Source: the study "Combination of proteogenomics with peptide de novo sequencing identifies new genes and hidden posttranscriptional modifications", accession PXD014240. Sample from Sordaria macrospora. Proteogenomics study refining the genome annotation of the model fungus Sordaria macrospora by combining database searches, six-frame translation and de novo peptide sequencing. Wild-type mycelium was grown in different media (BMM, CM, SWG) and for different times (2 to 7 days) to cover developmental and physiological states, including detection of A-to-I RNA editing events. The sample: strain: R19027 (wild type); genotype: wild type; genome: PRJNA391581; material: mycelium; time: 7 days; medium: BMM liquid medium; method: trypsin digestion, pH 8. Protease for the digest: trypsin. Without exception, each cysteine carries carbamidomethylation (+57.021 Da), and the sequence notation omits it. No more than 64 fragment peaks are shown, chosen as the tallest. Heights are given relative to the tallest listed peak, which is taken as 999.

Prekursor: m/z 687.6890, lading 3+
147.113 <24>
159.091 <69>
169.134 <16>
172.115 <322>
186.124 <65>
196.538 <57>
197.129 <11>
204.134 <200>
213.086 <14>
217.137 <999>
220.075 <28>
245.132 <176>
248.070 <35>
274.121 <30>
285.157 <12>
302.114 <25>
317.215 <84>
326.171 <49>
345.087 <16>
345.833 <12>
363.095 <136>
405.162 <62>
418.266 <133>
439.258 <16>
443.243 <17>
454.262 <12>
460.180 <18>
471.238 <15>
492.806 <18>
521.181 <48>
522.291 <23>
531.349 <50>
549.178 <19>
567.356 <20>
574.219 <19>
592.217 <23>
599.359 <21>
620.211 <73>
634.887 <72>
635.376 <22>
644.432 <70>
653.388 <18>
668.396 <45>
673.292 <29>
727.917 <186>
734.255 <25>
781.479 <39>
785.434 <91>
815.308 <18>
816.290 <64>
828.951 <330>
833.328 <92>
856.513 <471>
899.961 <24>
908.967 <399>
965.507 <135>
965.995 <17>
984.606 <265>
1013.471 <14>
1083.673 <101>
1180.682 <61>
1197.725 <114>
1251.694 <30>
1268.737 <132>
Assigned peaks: 147.113 is y1, 159.091 is imm. W, 186.124 is y2-H2O, 204.134 is y2, 213.086 is int PD, 217.137 is a2, 220.075 is int CS-CO, 245.132 is b2, 248.070 is int CS, 274.121 is int LC, 285.157 is int ANV, 302.114 is int DW, 317.215 is y3, 326.171 is int PDI, 345.087 is int CSD-H2O, 363.095 is int CSD, 405.162 is b3, 418.266 is y4, 454.262 is int KPDI, 460.180 is int SDWA, 471.238 is int WANV, 492.806 is y9 2+, 531.349 is y5, 549.178 is int CSDW, 599.359 is y11 2+, 634.887 is y12 2+, 644.432 is y6, 653.388 is int PDIITL, 727.917 is y13 2+, 785.434 is y14 2+, 828.951 is y15 2+, 856.513 is y8, 899.961 is y16-H2O 2+, 908.967 is y16 2+, 965.507 is y17 2+, 984.606 is y9, 1083.673 is y10, 1180.682 is y11-NH3, 1197.725 is y11
Ranking:
1. MLCSDWANVKPDIITLGK, 0.99
Bonds covered: 16 of 17; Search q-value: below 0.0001; Protein: Ornithine aminotransferase (SMACR_02234, A0A8S8ZBE3); Species: Sordaria macrospora; Order not fixed by the main ion series: P11-D12